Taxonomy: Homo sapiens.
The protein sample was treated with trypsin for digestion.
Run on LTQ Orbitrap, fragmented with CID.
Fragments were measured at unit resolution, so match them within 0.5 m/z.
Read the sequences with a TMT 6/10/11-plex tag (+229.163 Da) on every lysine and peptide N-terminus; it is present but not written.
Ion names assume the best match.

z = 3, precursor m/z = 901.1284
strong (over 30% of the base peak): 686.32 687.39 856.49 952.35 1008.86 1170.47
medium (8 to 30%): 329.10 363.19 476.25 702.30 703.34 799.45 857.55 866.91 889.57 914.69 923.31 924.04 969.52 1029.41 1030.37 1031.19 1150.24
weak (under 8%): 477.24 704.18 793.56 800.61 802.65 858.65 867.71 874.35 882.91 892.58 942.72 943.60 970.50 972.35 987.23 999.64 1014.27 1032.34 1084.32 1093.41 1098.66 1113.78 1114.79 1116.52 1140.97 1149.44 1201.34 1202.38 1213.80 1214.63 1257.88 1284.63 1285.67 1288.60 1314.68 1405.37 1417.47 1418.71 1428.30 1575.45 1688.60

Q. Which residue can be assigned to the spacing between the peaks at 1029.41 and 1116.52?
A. With a residue mass of 87.03, serine (S) matches the gap of 87.11.

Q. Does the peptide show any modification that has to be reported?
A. None.

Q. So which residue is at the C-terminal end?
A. Residue: arginine (R).

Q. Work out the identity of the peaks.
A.
363.19 → y3 +STR
686.32 → y6 +PLL
799.45 → y7 +L
856.49 → y8 +G
969.52 → y9 +L
1098.66 → y10 +E
1284.63 → y12 +GE
329.10 → b1 +V
702.30 → b4 +FPE
1029.41 → b7 +PTE
1116.52 → b8 +S
1288.60 → b10 +GD
1417.47 → b11 +E
866.91 → b14(2+) +GEE
923.31 → b15(2+) +L
1008.86 → b17(2+) +GL
1170.47 → b20(2+) +PLL
1213.80 → b21(2+) +S
892.58 → y17-18(2+)
914.69 → b15-18(2+)
476.25 → y4 or b2
952.35 → b16(2+) or y18(2+)
687.39 → y6 iso1
800.61 → y7 iso1
857.55 → y8 iso1
970.50 → y9 iso1
1030.37 → b7 iso1
1285.67 → y12 iso1

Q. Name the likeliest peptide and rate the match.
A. VFPEPTESGDEGEELGLPLLSTR
Certainty: very strong

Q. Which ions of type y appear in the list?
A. y3, y6, y7, y8, y9, y10 and y12.

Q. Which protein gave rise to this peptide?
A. Telomerase Cajal body protein 1 (WRAP53, Q9BUR4), residues 484 to 506.

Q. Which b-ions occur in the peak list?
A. b1, b4, b7, b8, b10, b11, b14, b15, b17, b20 and b21.